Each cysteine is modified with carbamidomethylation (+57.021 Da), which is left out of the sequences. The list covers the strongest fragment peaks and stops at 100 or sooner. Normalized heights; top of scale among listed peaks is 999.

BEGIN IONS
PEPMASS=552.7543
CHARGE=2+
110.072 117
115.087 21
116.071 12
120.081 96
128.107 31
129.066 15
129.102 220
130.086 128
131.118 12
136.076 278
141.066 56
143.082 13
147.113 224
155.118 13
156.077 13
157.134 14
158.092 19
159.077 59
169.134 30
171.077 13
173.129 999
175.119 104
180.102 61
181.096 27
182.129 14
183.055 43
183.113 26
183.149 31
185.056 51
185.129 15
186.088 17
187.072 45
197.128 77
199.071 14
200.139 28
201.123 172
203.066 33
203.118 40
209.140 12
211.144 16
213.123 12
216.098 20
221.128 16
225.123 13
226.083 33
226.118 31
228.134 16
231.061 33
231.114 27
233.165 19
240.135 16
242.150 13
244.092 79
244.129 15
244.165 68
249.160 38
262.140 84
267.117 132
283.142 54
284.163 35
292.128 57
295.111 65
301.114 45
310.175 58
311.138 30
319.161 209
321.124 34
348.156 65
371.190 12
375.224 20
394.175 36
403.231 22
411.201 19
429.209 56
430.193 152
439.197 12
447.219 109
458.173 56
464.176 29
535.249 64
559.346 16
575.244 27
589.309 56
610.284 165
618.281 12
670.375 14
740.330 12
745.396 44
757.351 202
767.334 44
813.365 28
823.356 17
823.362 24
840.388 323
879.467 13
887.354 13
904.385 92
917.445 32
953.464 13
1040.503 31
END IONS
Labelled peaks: a2 = 173.13, y7-CH4SO = 840.39, imm(Y) = 136.08, y1 = 147.11, y1-H2O = 129.10, y3 = 319.16, y6 = 757.35, b2 = 201.12, y5 = 610.28, y4-NH3 = 430.19, int. M[Oxidation]F-CO = 267.12, y1-NH3 = 130.09, y4 = 447.22, imm(F) = 120.08, y7 = 904.39, y2 = 262.14, int. M[Oxidation]F = 295.11, b3 = 348.16, int. YQ = 292.13, int. M[Oxidation]FY = 458.17, y4-H2O = 429.21, int. FY-CO = 283.14, int. QGD = 301.11, b3-CH4SO = 284.16, int. FY = 311.14, int. YQGD = 464.18, b2-H2O = 183.11, int. QG-CO = 158.09, int. QG = 186.09, y2-H2O = 244.13, y7-NH3 = 887.35, int. FYQ = 439.20, y6-NH3 = 740.33
What it could be:
1) SLM[Oxidation]FYQGDK (confidence 99%)
Modifications: oxidation on M3
Elemental formula: C49H73N11O16S
Theoretical neutral mass: 1103.4957 Da
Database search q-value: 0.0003
Observed mass: 1103.494 Da
Residues whose order the peaks leave open: S1-L2

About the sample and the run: Organisms in this study: Spodoptera frugiperda and Trichoplusia ni. Conditions of this sample: strain: Sf21; material: cells; extract: tryptic peptides, high pH reversed-phase prefractionated; method: MaxQuant Andromeda peak list, HCD FTMS. Peptides were generated by digestion with trypsin. Processing: isotope clusters collapsed and converted to charge 1; other peaks left as measured.